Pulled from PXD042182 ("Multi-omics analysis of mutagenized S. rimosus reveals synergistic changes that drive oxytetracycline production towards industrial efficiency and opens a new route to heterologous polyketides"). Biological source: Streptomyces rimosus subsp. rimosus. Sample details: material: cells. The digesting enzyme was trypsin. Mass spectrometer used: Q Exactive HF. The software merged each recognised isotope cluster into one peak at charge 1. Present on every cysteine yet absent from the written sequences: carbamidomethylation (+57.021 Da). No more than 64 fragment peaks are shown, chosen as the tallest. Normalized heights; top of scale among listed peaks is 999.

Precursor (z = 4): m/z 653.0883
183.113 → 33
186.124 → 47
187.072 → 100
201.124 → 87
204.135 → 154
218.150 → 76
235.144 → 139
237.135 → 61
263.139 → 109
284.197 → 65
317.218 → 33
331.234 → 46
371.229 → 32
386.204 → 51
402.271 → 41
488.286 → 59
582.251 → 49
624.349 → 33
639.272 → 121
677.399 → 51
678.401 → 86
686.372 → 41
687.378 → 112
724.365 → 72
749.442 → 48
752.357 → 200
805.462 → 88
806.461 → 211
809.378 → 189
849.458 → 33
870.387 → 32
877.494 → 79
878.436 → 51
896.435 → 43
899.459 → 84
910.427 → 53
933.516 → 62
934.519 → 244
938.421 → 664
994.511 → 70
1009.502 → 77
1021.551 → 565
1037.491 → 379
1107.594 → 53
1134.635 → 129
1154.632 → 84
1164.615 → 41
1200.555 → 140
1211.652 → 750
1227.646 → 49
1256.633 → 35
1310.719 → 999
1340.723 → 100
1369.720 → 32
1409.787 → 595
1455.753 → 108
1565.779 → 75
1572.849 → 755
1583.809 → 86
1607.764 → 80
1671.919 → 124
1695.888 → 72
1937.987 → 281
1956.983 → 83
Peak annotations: 204.135 y2; 317.218 y3; 488.286 y6; 687.378 y8; 899.459 y10; 1154.632 y12; 1211.652 y13; 1310.719 y14; 1409.787 y15; 1572.849 y16; 1671.919 y17; 237.135 b2; 582.251 b5; 639.272 b6; 752.357 b7; 809.378 b8; 938.421 b9; 1037.491 b10; 1200.555 b11; 186.124 y2-H2O; 724.365 a7; 910.427 a9; 1009.502 a10; 187.072 int. EG; 235.144 int. VY-CO; 263.139 int. VY
Suggested sequence: VHSEEGLGEVYVVGVRPDAQGGGLGK (99%)
Calculated mass: 2608.3245 Da | Matched intensity: 64% | Protein: Mycothiol acetyltransferase (mshD2, A0ABY3Z5N6) | Location: 239-264 | Organism: Streptomyces rimosus | Precursor neutral mass: 2608.324 Da